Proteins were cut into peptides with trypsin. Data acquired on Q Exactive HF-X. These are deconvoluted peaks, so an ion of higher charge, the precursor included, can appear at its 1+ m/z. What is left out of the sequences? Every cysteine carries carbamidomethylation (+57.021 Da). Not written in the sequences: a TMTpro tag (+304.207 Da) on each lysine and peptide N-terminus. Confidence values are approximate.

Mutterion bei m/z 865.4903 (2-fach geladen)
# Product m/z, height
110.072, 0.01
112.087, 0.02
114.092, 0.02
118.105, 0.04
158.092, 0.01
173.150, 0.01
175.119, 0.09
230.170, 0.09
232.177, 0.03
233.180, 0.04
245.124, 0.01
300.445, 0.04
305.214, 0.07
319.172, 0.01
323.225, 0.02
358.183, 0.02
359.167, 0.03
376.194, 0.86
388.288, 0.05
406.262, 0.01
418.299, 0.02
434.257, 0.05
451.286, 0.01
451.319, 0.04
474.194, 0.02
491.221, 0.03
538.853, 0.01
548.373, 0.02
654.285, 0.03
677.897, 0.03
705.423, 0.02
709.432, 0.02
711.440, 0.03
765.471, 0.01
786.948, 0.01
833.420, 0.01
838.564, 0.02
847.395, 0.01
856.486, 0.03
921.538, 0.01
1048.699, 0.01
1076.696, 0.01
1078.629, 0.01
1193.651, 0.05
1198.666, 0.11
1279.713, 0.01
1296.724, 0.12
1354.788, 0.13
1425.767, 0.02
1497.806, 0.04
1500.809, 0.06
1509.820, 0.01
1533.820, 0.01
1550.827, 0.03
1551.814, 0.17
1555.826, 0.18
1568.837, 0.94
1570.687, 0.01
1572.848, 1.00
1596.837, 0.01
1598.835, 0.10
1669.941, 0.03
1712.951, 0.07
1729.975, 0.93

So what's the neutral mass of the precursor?
1728.966 Da, found by subtracting 1.00728 from the m/z and multiplying the difference by 2.

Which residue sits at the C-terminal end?
Arginine (R).

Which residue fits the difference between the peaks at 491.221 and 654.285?
That is a gap of 163.064, so it matches tyrosine (Y) (residue mass 163.063).

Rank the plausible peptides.
EKPLYDGGSR, probability 0.99

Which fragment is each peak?
112.087 [immonium R-NH3], 158.092 [y1-NH3], 175.119 [y1], 245.124 [y2-NH3], 305.214 [tag ion], 319.172 [y3], 358.183 [y4-H2O], 359.167 [y4-NH3], 376.194 [y4], 406.262 [a1], 434.257 [b1], 474.194 [y5-NH3], 491.221 [y5], 654.285 [y6], 677.897 [b6²⁺], 838.564 [a2], 847.395 [y8-NH3], 856.486 [p-H2O²⁺], 1048.699 [a4], 1076.696 [b4], 1296.724 [y9], 1354.788 [b6], 1729.975 [p]

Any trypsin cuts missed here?
No.

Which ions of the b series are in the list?
b1, b4 and b6.